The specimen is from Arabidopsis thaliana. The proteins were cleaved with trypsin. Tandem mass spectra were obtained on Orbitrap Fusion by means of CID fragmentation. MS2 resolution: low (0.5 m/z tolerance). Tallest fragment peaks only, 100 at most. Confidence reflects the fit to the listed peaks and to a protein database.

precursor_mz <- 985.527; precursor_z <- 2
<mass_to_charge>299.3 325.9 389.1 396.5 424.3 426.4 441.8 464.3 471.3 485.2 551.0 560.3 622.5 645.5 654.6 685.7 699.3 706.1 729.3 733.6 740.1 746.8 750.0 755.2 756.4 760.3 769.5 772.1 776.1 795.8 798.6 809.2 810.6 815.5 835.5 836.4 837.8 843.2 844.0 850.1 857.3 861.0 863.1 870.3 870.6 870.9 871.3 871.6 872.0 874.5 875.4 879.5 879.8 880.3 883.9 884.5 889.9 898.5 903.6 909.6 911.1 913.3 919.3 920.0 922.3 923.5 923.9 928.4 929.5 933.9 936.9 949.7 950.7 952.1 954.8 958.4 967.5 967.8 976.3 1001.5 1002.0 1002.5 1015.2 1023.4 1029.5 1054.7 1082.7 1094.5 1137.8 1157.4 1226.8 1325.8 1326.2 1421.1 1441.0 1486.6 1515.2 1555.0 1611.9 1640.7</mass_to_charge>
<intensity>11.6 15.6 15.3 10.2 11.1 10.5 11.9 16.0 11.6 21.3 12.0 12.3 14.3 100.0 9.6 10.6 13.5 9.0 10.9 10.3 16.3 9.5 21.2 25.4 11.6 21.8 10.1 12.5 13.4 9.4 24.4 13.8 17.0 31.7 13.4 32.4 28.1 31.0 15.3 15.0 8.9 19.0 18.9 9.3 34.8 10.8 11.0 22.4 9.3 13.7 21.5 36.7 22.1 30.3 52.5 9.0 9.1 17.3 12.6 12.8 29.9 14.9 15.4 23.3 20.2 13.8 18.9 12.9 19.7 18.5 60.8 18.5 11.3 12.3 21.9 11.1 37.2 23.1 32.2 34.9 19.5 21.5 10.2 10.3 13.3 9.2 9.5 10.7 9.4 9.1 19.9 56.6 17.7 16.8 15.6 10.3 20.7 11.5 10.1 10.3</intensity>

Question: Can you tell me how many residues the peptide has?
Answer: A total of 18 residues.

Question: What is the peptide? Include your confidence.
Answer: {"VIKDENGNVKLDC(+57.02)PAIGK": "firm"}

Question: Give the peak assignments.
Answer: 299.3 [y3-H2O+]; 551.0 [y10++]; 645.5 [y6+]; 815.5 [y15++]; 870.6 [b8+]; 879.5 [y16++]; 976.3 [precursor-H2O++]; 1001.5 [y9+]; 1082.7 [y10-H2O+]; 1325.8 [b12+]; 1611.9 [y15-H2O+]

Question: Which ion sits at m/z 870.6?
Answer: That's b8+ at m/z 870.6, in other words the first 8 residues (VIKDENGN), charge 1+.